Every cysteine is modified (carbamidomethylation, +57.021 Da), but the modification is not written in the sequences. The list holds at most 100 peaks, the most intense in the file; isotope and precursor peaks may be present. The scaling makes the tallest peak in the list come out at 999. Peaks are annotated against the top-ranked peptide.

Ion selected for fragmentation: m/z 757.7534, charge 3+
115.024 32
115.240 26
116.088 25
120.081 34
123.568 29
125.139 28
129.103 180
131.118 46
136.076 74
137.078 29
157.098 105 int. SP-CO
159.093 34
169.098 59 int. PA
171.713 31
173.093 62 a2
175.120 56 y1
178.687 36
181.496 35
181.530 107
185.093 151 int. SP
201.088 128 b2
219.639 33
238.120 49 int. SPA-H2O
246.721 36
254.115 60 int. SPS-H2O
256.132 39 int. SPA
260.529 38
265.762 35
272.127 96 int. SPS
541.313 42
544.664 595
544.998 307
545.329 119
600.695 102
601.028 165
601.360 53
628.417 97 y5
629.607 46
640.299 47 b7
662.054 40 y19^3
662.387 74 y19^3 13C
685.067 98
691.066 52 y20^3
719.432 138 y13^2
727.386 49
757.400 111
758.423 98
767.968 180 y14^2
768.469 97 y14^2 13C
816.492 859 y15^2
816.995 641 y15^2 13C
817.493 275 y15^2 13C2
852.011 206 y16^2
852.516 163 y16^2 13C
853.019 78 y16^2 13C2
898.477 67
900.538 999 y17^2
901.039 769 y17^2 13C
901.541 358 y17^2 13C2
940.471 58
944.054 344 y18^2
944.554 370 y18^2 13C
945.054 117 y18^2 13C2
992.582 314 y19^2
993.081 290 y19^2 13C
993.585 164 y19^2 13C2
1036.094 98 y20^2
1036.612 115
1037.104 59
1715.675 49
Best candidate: AESPSPAPPPGLRGTLDLQVIR
Reliability: 90%
Also possible: n/a
Mods: none; Theoretical neutral mass: 2270.2383 Da; Explained intensity: 71%; Protein: Spindlin interactor and repressor of chromatin-binding protein (SPINDOC, Q9BUA3); Organism: Homo sapiens; Order not shown by the fragments: A1-E2, P10-D17, L18-I21

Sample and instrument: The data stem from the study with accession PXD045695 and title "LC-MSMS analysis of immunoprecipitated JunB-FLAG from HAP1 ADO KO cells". Material from Homo sapiens was analysed. The study asks whether N-terminal cysteine proteins are acetylated by NatA or oxidised by the oxygen-sensing enzyme ADO. Here, FLAG-tagged JunB was immunoprecipitated from ADO knockout HAP1 cells treated with control siRNA or siRNA against NAA10 or NAA20, with two biological replicates each. The JunB N-terminal acetylation status was then determined by LC-MS/MS. The sample: strain: HAP1; material: cells; genotype: ADO knockout, transfected with JUNB-FLAG plasmid; health: chronic myelogenous leukemia derived cell line; treatment: non-targeting control siRNA; dose: 25 nM siRNA; medium: IMDM; extract: JUNB-FLAG immunoprecipitation (Flag-Trap), Arg-C digest. The fragmentation method was HCD, and the measurements were made on Orbitrap Eclipse.